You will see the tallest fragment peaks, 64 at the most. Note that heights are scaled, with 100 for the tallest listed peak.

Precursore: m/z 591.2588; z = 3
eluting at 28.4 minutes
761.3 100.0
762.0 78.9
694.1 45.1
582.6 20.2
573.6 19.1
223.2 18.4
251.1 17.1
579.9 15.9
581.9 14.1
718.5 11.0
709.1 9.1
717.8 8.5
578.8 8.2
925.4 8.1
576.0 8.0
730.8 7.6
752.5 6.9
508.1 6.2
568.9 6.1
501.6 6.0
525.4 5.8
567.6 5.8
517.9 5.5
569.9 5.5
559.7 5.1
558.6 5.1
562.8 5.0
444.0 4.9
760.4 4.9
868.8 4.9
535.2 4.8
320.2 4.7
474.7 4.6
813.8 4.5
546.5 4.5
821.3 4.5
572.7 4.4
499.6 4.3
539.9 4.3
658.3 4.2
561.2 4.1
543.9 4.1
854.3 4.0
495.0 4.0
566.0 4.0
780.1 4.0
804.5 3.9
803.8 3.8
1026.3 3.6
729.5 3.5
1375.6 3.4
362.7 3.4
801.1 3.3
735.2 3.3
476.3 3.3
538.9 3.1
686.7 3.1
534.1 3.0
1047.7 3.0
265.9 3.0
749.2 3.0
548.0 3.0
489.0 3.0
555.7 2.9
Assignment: SYSC[Propionamide]QVM[Oxidation]HEGSTVEK
Est. probability: 60%
Ion assignments:
761.3 100.0 "y13^2"
762.0 78.9 "?"
694.1 45.1 "?"
582.6 20.2 "?"
573.6 19.1 "?"
223.2 18.4 "a2"
251.1 17.1 "b2"
579.9 15.9 "?"
581.9 14.1 "?"
718.5 11.0 "?"
709.1 9.1 "y12-18^2"
717.8 8.5 "y12^2"
578.8 8.2 "?"
925.4 8.1 "?"
576.0 8.0 "?"
730.8 7.6 "?"
752.5 6.9 "?"
508.1 6.2 "?"
568.9 6.1 "?"
501.6 6.0 "?"
525.4 5.8 "?"
567.6 5.8 "?"
517.9 5.5 "?"
569.9 5.5 "?"
559.7 5.1 "?"
558.6 5.1 "?"
562.8 5.0 "?"
444.0 4.9 "?"
760.4 4.9 "?"
868.8 4.9 "?"
535.2 4.8 "?"
320.2 4.7 "?"
474.7 4.6 "?"
813.8 4.5 "?"
546.5 4.5 "?"
821.3 4.5 "?"
572.7 4.4 "?"
499.6 4.3 "?"
539.9 4.3 "?"
658.3 4.2 "?"
561.2 4.1 "?"
543.9 4.1 "?"
854.3 4.0 "?"
495.0 4.0 "?"
566.0 4.0 "?"
780.1 4.0 "?"
804.5 3.9 "?"
803.8 3.8 "?"
1026.3 3.6 "?"
729.5 3.5 "?"
1375.6 3.4 "?"
362.7 3.4 "?"
801.1 3.3 "?"
735.2 3.3 "?"
476.3 3.3 "y4"
538.9 3.1 "?"
686.7 3.1 "?"
534.1 3.0 "?"
1047.7 3.0 "?"
265.9 3.0 "?"
749.2 3.0 "?"
548.0 3.0 "?"
489.0 3.0 "?"
555.7 2.9 "?"

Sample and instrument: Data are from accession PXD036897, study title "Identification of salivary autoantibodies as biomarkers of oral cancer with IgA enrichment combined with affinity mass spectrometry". Species of origin: Homo sapiens. Sample details: run type: fraction series; strain: OECM-1 and SCC4 cell lysate (mixed); material: antigens immunoprecipitated with salivary IgA; treatment: pull-down with pooled salivary IgA (peptide M beads); extract: SDS-PAGE in-gel tryptic digest; fraction: gel slice 09. Protease: trypsin. Tandem mass spectra were obtained on LTQ Orbitrap XL by means of CID fragmentation. Low-resolution MS/MS; allow 0.5 m/z on fragment masses.